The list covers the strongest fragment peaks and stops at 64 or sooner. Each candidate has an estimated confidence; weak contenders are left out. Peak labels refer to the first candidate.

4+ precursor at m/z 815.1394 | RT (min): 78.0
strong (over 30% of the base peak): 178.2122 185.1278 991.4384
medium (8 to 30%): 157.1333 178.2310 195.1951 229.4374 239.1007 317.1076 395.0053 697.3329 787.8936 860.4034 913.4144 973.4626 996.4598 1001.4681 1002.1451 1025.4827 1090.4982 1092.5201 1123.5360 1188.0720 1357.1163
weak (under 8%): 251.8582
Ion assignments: 697.3329 (y6) | 860.4034 (y7) | 991.4384 (y8) | 1090.4982 (y9) | 1001.4681 (y26 3+) | 185.1278 (b2) | 996.4598 (b11-NH3) | 157.1333 (a2)
Sequences that fit: {"LAASGEGGLQELSGHFENQK(gg)VMYGFC(cam)SVK": "tentative"}
Neutral mass: 3256.528 Da

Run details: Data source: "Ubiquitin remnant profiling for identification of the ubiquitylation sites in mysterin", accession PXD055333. Source species: Homo sapiens. Proteins were cut into peptides with trypsin. The spectra come from Orbitrap Fusion Lumos, and fragmentation was by HCD.